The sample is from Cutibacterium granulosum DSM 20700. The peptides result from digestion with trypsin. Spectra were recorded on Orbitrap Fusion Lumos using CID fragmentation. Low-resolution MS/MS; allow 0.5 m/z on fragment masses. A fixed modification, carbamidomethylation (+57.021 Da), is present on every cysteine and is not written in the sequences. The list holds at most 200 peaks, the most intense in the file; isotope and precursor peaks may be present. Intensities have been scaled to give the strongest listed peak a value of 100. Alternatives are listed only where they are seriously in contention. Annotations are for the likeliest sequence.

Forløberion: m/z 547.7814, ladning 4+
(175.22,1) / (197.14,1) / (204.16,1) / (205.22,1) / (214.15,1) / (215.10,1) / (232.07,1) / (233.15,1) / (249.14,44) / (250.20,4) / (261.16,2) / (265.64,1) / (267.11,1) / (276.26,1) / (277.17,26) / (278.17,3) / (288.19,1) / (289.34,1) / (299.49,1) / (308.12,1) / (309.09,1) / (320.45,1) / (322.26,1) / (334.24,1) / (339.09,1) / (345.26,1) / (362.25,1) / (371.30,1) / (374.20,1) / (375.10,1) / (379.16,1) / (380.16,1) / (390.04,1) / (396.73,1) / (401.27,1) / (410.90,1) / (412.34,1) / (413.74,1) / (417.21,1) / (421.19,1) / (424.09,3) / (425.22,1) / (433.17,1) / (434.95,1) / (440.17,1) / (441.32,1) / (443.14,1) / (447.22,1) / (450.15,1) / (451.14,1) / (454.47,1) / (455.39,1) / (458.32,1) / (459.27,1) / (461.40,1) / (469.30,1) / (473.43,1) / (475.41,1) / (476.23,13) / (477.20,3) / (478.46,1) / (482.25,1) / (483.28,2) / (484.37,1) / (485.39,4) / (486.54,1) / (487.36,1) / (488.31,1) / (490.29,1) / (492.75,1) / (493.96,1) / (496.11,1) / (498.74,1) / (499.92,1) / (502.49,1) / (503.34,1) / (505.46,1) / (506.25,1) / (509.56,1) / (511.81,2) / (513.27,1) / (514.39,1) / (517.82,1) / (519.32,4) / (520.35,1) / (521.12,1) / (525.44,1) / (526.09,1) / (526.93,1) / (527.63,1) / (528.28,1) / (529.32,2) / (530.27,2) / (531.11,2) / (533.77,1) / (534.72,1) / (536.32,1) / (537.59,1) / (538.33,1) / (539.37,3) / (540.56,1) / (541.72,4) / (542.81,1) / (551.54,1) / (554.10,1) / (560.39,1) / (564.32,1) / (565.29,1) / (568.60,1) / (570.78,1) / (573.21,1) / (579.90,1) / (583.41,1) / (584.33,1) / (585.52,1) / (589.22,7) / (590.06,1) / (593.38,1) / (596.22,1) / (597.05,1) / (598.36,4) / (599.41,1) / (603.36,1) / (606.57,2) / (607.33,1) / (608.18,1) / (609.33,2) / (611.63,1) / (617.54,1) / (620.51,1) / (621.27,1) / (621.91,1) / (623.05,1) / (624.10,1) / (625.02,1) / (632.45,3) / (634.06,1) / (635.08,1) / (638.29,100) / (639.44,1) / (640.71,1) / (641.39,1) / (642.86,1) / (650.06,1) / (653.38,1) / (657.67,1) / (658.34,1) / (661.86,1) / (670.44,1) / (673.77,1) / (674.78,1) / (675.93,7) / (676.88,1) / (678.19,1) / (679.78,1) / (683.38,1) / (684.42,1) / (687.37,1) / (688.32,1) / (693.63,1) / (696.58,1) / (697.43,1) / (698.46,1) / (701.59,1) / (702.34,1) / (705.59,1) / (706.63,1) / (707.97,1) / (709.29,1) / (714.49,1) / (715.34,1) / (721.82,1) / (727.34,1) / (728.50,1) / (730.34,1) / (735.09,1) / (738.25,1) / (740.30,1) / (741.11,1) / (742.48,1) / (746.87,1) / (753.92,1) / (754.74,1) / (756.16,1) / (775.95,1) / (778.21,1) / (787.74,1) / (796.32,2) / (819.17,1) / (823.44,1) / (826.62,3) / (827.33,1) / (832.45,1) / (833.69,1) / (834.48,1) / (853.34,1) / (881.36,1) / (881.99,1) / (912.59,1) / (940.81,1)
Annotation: y3 = 485.39, y4 = 598.36, y14^3+ = 589.22, y16^3+ = 675.93, b2 = 277.17, b3 = 424.09, b4-H2O = 519.32, a2 = 249.14, b5 or y15^3+ = 638.29, b3 M+1 = 425.22, y3 M+1 = 486.54, b4-H2O M+1 = 520.35, y4 M+1 = 599.41
Top hit: YLFLTAMHDRNEVLYFR - high
Modified residues: none
Calculated mass: 2187.0935 Da
Intensity explained: 56%
Residues the ladder does not order: L4-V13, Y15-R17